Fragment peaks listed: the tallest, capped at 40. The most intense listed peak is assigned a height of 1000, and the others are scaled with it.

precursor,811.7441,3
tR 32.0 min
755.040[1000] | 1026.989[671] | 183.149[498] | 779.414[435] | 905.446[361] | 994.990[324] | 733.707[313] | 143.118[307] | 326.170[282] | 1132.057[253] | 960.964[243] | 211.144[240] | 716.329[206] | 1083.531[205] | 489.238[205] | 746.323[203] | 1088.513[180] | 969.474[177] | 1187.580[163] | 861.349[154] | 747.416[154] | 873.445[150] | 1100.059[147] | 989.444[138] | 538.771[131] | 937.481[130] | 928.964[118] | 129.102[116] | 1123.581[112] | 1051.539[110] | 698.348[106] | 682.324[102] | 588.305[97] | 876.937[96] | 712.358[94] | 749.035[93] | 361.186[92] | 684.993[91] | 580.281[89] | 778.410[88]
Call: GIPLDQGSELHVVVKDHETM(ox)GR
Confidence: 0.99
Theoretical neutral mass: 2432.2118 Da
Explained intensity: 63%
Bond coverage: 12 of 21
Protein: Dysferlin (DYSF, O75923)
Species: Homo sapiens
Neutral mass: 2432.210 Da
Fragment assignments: y20(3+) 755.04, y18(2+) 1026.99, y16(2+) 905.45, y18-CH4SO(2+) 994.99, a2 143.12, int. PLD 326.17, y20(2+) 1132.06, y17-NH3(2+) 960.96, y19(2+) 1083.53, y6 746.32, y9 1088.51, y17(2+) 969.47, y10 1187.58, y7 861.35, y16-CH4SO(2+) 873.45, y20-CH4SO(2+) 1100.06, y8 989.44, y17-CH4SO(2+) 937.48, y10-CH4SO 1123.58, y6-CH4SO 682.32, y15(2+) 876.94, y12(2+) 712.36

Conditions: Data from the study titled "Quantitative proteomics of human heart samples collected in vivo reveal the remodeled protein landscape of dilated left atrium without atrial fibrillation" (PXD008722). The biological source of the sample is Homo sapiens. Sample details: material: right atrium biopsy; clinical group: mitral valve regurgitation; fraction: 11. Enzyme: trypsin. How were the spectra acquired? On Q Exactive, using HCD.